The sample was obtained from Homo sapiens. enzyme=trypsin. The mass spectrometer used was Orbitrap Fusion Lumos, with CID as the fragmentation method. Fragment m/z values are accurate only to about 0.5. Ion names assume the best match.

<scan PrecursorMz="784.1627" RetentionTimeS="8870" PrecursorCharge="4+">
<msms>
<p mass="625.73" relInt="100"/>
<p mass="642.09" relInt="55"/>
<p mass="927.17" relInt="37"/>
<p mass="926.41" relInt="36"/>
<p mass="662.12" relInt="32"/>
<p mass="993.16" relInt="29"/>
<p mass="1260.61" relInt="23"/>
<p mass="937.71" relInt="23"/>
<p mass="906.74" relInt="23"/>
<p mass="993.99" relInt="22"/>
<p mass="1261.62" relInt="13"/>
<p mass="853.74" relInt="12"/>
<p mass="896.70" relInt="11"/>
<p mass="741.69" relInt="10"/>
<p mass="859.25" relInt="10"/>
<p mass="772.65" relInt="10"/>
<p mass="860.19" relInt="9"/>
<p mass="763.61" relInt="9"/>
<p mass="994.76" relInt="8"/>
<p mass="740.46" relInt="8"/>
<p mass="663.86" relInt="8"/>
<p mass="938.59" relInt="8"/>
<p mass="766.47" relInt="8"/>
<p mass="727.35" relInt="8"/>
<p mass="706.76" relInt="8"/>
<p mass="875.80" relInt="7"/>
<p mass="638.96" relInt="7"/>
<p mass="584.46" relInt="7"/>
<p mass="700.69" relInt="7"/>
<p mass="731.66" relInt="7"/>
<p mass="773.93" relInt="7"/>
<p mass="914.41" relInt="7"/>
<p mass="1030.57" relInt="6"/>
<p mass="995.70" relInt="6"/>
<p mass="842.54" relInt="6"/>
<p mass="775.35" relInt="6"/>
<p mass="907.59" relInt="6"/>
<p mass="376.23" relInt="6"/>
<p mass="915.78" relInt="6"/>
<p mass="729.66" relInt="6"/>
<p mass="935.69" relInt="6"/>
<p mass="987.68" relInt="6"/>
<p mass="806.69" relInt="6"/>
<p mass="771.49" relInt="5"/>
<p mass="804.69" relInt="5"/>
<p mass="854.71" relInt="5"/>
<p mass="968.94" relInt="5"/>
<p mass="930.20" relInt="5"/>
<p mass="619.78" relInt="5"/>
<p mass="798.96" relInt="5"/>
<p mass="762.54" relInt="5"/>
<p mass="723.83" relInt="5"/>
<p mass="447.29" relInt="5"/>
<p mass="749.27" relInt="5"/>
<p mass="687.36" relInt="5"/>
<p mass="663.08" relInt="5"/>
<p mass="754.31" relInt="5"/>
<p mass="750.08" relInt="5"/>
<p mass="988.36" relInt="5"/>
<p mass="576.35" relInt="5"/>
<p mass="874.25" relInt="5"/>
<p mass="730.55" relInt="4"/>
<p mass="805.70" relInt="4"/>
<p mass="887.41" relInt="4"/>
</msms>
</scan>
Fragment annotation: none made
Best candidate: not identified
Measured neutral mass: 3132.622 Da